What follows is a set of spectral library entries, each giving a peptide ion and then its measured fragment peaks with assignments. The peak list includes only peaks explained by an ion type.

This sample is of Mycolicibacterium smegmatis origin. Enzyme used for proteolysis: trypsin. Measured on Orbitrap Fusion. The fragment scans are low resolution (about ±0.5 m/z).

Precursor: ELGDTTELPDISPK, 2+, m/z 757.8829
129.18 227 y1-H2O
215.17 727 a2
225.08 345 b2-H2O
243.19 254 b2
244.11 401 y2
331.21 597 y3
415.27 101 b4
444.20 310 y4
498.17 155 b5-H2O
516.10 100 b5
656.40 999 y6
657.32 141 y6 isotope
769.42 232 y7
898.47 313 y8
999.55 290 y9
1000.46 223 y9 isotope
1100.59 317 y10
1272.64 247 y12
How sure: near certain

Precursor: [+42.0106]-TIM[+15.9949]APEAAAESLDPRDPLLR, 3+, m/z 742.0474
175.13 815 y1
201.14 192 y3²⁺
239.15 679 b2-H2O
257.10 115 b2
386.17 507 b3-H2O
404.23 163 b3
433.86 999 y7²⁺
457.22 140 b4-H2O
498.42 940 y4
499.40 233 y4 isotope
591.59 125 y10²⁺
691.45 155 y12²⁺
762.69 239 y14²⁺
866.52 409 y7
875.72 934 y16²⁺
984.88 191 y18²⁺
How sure: near certain